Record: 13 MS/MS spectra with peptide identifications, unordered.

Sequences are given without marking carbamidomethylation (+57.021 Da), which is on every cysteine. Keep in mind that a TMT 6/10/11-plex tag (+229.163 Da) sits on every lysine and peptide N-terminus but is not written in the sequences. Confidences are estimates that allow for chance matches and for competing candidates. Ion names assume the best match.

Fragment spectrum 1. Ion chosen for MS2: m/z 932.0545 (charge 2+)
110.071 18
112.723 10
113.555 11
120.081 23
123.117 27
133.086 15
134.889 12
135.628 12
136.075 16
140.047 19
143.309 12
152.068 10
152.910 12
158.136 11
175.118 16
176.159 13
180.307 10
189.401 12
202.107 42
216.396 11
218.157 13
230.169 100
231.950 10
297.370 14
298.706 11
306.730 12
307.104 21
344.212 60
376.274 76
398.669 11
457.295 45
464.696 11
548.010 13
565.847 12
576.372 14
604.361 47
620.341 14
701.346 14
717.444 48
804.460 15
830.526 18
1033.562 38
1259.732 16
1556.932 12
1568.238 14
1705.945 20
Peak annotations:
immonium F	120.081
intact tag	230.169
b_1+	344.212
y_1+	376.274
b_2+	457.295
a_3+	576.372
b_3+	604.361
y_3+	620.341
b_4+	717.444
y_5+	804.460
b_5+	830.526
y_8+	1033.562
y_10+	1259.732
Best hit: NLFLLGATAIEDK, 99%
PTMs: only the fixed ones; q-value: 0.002; Precursor neutral mass: 1862.094 Da

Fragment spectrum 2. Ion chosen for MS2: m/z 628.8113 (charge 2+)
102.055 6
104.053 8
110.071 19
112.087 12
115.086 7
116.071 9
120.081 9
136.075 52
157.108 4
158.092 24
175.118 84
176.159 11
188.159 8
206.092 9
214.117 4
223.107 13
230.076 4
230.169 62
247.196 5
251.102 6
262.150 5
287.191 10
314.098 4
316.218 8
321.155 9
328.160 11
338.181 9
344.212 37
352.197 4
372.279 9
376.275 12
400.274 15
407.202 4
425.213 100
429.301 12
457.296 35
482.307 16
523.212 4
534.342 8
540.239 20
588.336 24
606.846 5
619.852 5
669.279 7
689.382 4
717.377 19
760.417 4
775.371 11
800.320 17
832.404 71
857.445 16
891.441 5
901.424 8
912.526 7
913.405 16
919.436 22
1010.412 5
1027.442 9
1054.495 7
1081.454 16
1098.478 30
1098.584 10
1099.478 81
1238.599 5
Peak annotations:
immonium E	102.055
immonium M	104.053
immonium R-NH3	112.087
immonium Y	136.075
y_1-H2O+	157.108
y_1-NH3+	158.092
y_1+	175.118
int SY-CO	223.107
intact tag	230.169
int SY	251.102
a_1+	316.218
y_2-NH3+	321.155
y_2+	338.181
b_1+	344.212
y_3-H2O+	407.202
y_3+	425.213
a_2+	429.301
b_2+	457.296
y_4-NH3+	523.212
y_4+	540.239
b_3+	588.336
y_5+	669.279
a_4+	689.382
b_4+	717.377
y_6+	800.320
b_5+	832.404
a_6+	891.441
b_6-H2O+	901.424
y_7+	913.405
b_6+	919.436
Best hit: NLMEDSYR, 99%
PTMs: only the fixed ones; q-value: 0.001; Precursor neutral mass: 1255.608 Da

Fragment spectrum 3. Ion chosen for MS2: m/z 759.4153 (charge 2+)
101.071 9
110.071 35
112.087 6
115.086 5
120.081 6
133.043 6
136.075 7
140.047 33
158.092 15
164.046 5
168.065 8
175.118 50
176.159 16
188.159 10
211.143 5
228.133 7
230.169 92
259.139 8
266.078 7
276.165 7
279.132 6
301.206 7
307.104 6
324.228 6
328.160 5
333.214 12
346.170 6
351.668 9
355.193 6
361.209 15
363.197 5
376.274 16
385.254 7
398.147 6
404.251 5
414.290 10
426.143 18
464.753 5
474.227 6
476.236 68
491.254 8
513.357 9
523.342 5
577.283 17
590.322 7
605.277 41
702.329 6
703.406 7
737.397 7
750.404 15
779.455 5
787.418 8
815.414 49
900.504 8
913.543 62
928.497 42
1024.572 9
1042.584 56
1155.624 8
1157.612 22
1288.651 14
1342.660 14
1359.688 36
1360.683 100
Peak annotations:
immonium Q	101.071
immonium R-NH3	112.087
y_1-NH3+	158.092
y_1+	175.118
int PL	211.143
int VQ	228.133
intact tag	230.169
y_2-NH3+	259.139
y_2+	276.165
int PLL	324.228
a_1+	333.214
y_3-NH3+	346.170
b_1+	361.209
y_3+	363.197
y_4-NH3+	474.227
b_2+	476.236
y_4+	491.254
a_3+	577.283
y_5+	590.322
b_3+	605.277
b_4+	702.329
y_6+	703.406
precursor-H2O++	750.404
a_5+	787.418
b_5+	815.414
a_6+	900.504
y_8+	913.543
b_6+	928.497
y_9-H2O+	1024.572
y_9+	1042.584
b_8+	1155.624
y_10+	1157.612
Best hit: MDEPLLVQSTR, 99%
PTMs: only the fixed ones; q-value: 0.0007; Precursor neutral mass: 1516.816 Da

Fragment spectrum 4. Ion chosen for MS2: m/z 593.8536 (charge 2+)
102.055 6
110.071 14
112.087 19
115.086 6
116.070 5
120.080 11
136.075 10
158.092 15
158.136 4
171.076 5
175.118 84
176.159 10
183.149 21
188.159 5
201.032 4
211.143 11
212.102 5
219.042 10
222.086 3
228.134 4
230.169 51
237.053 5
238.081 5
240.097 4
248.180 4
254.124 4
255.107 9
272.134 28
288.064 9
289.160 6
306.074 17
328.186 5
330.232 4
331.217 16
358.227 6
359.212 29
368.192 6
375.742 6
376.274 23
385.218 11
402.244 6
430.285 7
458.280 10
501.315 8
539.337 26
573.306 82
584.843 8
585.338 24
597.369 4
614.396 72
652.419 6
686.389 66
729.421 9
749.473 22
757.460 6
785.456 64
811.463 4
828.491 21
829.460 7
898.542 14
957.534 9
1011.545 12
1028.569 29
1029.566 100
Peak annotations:
immonium E	102.055
immonium R-NH3	112.087
y_1-NH3+	158.092
y_1+	175.118
int LN	228.134
intact tag	230.169
y_2-NH3+	272.134
y_2+	289.160
int VDL	328.186
a_1+	331.217
b_1+	359.212
y_3-NH3+	385.218
y_3+	402.244
a_2+	430.285
b_2+	458.280
y_4+	501.315
b_3+	573.306
precursor-H2O++	584.843
precursor-NH3++	585.338
y_5-NH3+	597.369
y_5+	614.396
b_4+	686.389
y_6+	729.421
a_5+	757.460
b_5+	785.456
y_7-NH3+	811.463
y_7+	828.491
b_6+	898.542
Best hit: EVDLVLNR, 99%
PTMs: only the fixed ones; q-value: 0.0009; Precursor neutral mass: 1185.693 Da

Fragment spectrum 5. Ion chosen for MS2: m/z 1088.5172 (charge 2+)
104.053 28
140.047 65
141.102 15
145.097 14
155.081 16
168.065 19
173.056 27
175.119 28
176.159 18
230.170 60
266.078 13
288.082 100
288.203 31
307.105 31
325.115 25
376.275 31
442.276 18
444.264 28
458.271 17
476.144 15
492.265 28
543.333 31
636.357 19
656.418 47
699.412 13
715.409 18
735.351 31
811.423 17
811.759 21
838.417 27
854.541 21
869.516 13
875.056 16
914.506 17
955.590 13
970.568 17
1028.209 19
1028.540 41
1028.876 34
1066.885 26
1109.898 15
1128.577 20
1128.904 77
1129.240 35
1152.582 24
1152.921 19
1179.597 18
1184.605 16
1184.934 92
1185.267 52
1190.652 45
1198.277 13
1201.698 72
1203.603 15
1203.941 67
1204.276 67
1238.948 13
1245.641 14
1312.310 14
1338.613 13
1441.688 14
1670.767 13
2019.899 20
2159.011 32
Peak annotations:
immonium M	104.053
intact tag	230.170
y_1+	376.275
b_2+	492.265
y_3+	636.357
b_4+	735.351
y_5+	838.417
b_10+	1338.613
y_11+	1441.688
Best hit: FDQDGNGFIDSDEMK, 90%
PTMs: only the fixed ones; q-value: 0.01; Precursor neutral mass: 2175.020 Da

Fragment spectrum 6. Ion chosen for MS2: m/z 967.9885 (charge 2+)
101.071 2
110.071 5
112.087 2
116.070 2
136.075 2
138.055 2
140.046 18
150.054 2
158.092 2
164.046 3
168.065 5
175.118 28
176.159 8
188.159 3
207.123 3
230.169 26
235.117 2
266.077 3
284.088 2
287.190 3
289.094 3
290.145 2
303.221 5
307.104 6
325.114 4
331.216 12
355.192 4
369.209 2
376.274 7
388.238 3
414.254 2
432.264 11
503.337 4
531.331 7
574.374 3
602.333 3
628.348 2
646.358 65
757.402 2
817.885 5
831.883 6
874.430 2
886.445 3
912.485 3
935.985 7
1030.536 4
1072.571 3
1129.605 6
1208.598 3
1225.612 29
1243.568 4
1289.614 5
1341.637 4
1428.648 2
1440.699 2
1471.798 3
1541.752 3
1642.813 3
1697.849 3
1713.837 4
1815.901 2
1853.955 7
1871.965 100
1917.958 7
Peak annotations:
immonium Q	101.071
immonium R-NH3	112.087
y_1-NH3+	158.092
y_1+	175.118
intact tag	230.169
y_2+	290.145
a_1+	303.221
b_1+	331.216
b_2-H2O+	414.254
b_2+	432.264
a_3+	503.337
b_3+	531.331
b_4-H2O+	628.348
b_4+	646.358
y_8-CH4SO+	912.485
precursor-CH4SO++	935.985
b_8+	1072.571
y_11-CH4SO+	1225.612
y_11+	1289.614
Best hit: TTVDPSELGQQIM[+15.9949]DR, 99%
PTMs: oxidation on M13; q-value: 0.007; Precursor neutral mass: 1933.962 Da

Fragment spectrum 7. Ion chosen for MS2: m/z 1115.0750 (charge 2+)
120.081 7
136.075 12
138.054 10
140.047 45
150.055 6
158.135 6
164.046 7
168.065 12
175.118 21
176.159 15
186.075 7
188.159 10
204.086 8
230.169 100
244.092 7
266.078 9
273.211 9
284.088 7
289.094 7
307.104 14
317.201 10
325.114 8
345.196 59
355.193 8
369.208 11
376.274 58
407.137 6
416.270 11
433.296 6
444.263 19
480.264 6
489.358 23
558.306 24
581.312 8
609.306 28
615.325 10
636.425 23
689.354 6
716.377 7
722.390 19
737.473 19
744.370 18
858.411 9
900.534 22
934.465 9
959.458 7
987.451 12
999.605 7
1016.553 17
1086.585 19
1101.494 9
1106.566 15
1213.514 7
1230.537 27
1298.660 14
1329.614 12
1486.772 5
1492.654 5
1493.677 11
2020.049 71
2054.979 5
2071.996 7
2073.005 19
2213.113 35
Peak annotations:
immonium F	120.081
immonium Y	136.075
intact tag	230.169
int EN	244.092
a_1+	317.201
b_1+	345.196
y_1+	376.274
a_2+	416.270
b_2+	444.263
y_2+	489.358
b_3+	558.306
b_4+	615.325
y_3+	636.425
a_5+	716.377
y_4+	737.473
b_5+	744.370
b_6+	858.411
y_5+	900.534
y_14-NH3++	934.465
a_7+	959.458
b_7+	987.451
y_6+	999.605
b_8+	1101.494
precursor-NH3++	1106.566
b_9-NH3+	1213.514
b_9+	1230.537
b_10+	1329.614
Best hit: DVNGENENEVYTFLK, 99%
PTMs: only the fixed ones; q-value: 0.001; Precursor neutral mass: 2228.135 Da

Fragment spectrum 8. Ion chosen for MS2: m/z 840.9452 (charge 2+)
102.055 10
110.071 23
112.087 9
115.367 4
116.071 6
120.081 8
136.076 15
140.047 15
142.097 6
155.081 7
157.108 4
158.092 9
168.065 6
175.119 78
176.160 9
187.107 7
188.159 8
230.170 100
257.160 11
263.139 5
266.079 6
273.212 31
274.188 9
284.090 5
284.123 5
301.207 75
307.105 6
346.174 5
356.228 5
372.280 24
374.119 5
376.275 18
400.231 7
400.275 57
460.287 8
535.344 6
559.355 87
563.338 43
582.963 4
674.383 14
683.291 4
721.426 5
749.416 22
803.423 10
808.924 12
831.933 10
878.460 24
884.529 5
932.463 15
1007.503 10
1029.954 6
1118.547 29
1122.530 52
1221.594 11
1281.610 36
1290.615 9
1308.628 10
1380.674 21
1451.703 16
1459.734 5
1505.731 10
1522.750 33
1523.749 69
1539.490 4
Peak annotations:
immonium E	102.055
immonium R-NH3	112.087
immonium Y	136.076
y_1-H2O+	157.108
y_1-NH3+	158.092
y_1+	175.119
int VS	187.107
intact tag	230.170
y_2-NH3+	257.160
int VY	263.139
a_1+	273.212
y_2+	274.188
b_1+	301.207
y_3-NH3+	356.228
a_2+	372.280
int EED	374.119
b_2+	400.275
y_4+	460.287
a_3+	535.344
y_5+	559.355
b_3+	563.338
y_6+	674.383
a_4+	721.426
b_4+	749.416
y_7+	803.423
precursor-H2O++	831.933
b_5+	878.460
y_8+	932.463
b_6+	1007.503
y_9+	1118.547
b_7+	1122.530
b_8+	1221.594
y_10+	1281.610
b_9-H2O+	1290.615
b_9+	1308.628
y_11+	1380.674
Best hit: AVYWEEDVSVVR, 99%
PTMs: only the fixed ones; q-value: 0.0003; Precursor neutral mass: 1679.876 Da

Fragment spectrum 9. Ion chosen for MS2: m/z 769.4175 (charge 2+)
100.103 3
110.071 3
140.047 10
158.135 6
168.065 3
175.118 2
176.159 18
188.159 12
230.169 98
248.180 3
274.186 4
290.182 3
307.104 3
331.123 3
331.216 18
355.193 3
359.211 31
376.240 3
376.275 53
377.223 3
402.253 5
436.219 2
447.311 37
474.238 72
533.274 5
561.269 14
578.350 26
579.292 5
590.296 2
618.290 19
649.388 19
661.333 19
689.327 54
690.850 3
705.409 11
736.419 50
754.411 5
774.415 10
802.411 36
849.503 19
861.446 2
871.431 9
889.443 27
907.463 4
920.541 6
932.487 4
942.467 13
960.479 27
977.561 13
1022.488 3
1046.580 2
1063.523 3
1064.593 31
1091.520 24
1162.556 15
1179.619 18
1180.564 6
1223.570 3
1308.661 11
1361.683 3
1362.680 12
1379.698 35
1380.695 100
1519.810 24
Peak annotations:
intact tag	230.169
int DSGA	331.123
a_1+	331.216
b_1+	359.211
y_1+	376.275
y_2+	447.311
b_2+	474.238
a_3+	533.274
b_3+	561.269
y_3+	578.350
a_4+	590.296
b_4+	618.290
y_4+	649.388
a_5+	661.333
b_5+	689.327
y_5+	736.419
a_6+	774.415
b_6+	802.411
y_6+	849.503
a_7+	861.446
b_7-H2O+	871.431
b_7+	889.443
y_7+	920.541
a_8+	932.487
b_8-H2O+	942.467
b_8+	960.479
y_8+	977.561
y_9-H2O+	1046.580
a_9+	1063.523
y_9+	1064.593
b_9+	1091.520
b_10+	1162.556
y_10+	1179.619
Best hit: EDSGAISAMAK, 99%
PTMs: only the fixed ones; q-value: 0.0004; Precursor neutral mass: 1536.820 Da

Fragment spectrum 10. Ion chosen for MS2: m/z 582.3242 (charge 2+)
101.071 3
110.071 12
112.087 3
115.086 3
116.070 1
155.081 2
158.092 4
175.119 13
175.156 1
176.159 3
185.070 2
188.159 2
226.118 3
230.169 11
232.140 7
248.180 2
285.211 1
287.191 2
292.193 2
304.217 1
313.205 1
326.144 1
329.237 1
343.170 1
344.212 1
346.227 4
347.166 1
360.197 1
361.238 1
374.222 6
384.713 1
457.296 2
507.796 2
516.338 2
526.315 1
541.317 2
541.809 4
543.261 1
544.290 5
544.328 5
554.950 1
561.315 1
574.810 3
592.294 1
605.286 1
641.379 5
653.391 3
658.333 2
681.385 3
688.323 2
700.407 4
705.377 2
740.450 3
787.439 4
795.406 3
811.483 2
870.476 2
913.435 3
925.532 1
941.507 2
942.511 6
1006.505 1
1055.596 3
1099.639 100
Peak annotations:
immonium Q	101.071
immonium R-NH3	112.087
y_1-NH3+	158.092
y_1+	175.119
intact tag	230.169
y_3-NH3+	343.170
y_3+	360.197
b_3+	592.294
b_4-CH4SO+	641.379
y_6+	700.407
b_4+	705.377
b_5-CH4SO+	740.450
y_7+	787.439
b_6-CH4SO+	811.483
b_7-CH4SO+	925.532
Best hit: M[+15.9949]SQLVANR, 90%
PTMs: oxidation on M1; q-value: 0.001; Precursor neutral mass: 1162.634 Da

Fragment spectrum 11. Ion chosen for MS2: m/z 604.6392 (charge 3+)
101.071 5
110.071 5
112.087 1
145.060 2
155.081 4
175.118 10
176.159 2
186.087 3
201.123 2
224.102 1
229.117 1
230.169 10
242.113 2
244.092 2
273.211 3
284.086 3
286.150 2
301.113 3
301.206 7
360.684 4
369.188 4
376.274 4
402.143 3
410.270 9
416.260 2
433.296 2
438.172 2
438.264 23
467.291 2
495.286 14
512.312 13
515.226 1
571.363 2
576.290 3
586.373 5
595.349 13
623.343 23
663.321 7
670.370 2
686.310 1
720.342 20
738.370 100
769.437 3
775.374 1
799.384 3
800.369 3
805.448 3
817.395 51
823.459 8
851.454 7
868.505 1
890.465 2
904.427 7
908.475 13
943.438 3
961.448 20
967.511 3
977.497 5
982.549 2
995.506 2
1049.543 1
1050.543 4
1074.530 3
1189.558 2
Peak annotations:
immonium Q	101.071
immonium H	110.071
immonium R-NH3	112.087
int GS	145.060
int PG	155.081
y_1+	175.118
int GQ	186.087
int DL-CO	201.123
int GSP-H2O	224.102
int DL	229.117
intact tag	230.169
int GSP	242.113
int QD	244.092
a_1+	273.211
y_2-NH3+	286.150
int GQD	301.113
b_1+	301.206
b_5-H2O++	360.684
int PGSC	402.143
a_2+	410.270
y_3+	416.260
int HGQD	438.172
b_2+	438.264
a_3+	467.291
b_3+	495.286
int PGSCI	515.226
y_4+	576.290
a_4+	595.349
b_4+	623.343
y_5+	663.321
y_6+	720.342
b_5+	738.370
y_7-H2O+	799.384
y_7-NH3+	800.369
y_7+	817.395
a_6+	823.459
b_6+	851.454
b_7-H2O+	890.465
y_8+	904.427
b_7+	908.475
y_9-H2O+	943.438
y_9+	961.448
a_8+	967.511
b_8-H2O+	977.497
b_8+	995.506
y_10+	1074.530
y_11+	1189.558
Best hit: AHGQDLGSPGSCIQR, 99%
PTMs: only the fixed ones; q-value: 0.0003; Precursor neutral mass: 1810.896 Da

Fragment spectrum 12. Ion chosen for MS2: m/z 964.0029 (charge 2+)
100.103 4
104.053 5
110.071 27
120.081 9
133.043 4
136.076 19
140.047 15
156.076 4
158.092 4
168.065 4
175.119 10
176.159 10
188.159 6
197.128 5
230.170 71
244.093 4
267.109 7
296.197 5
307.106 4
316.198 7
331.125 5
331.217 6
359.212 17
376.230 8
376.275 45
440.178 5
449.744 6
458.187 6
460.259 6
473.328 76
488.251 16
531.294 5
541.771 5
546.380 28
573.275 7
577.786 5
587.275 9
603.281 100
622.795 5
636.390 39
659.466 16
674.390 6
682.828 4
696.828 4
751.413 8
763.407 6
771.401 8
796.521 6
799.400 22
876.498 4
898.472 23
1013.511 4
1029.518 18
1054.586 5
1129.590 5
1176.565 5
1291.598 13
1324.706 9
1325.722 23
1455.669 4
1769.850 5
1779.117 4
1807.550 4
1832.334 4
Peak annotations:
immonium M	104.053
immonium F	120.081
immonium Y	136.076
int PV	197.128
intact tag	230.170
int PVV	296.197
a_1+	331.217
b_1+	359.212
y_1+	376.275
a_2+	460.259
y_2+	473.328
b_2+	488.251
b_3+	603.281
y_3+	636.390
y_4+	751.413
a_5+	771.401
b_5+	799.400
b_6+	898.472
b_7+	1029.518
b_8+	1176.565
b_9+	1291.598
y_9+	1324.706
Best hit: EEDPVVMFDYPK, 99%
PTMs: only the fixed ones; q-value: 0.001; Precursor neutral mass: 1925.991 Da

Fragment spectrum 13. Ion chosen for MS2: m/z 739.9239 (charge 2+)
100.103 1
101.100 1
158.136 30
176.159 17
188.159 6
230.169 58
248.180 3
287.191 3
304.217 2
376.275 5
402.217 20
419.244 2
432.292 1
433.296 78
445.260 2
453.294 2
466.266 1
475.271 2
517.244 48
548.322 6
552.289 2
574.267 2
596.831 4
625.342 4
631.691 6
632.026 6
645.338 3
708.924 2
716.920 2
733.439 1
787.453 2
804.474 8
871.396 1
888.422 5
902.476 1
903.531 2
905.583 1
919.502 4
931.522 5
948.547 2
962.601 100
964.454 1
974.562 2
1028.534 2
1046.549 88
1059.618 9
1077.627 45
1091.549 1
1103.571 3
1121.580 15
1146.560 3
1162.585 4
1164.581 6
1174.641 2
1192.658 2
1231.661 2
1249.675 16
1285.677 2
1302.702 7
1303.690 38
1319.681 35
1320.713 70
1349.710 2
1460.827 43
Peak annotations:
intact tag	230.169
b_1+	287.191
y_1+	376.275
b_2+	402.217
y_2+	433.296
y_4++	453.294
b_5++	466.266
b_3+	517.244
y_3+	548.322
b_7++	552.289
b_4+	574.267
y_7++	596.831
int DDGK	645.338
a_5+	903.531
y_4+	905.583
b_5+	931.522
y_5+	962.601
b_6-H2O+	1028.534
b_6+	1046.549
y_6-H2O+	1059.618
y_6+	1077.627
b_7+	1103.571
y_7-H2O+	1174.641
y_7+	1192.658
Best hit: GDDGKDGK, 99%
PTMs: only the fixed ones; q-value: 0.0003; Precursor neutral mass: 1477.833 Da

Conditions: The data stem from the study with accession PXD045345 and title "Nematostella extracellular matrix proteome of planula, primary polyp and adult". Organism of origin: Nematostella vectensis. Cleavage enzyme: trypsin. Tandem mass spectra were obtained on Q Exactive.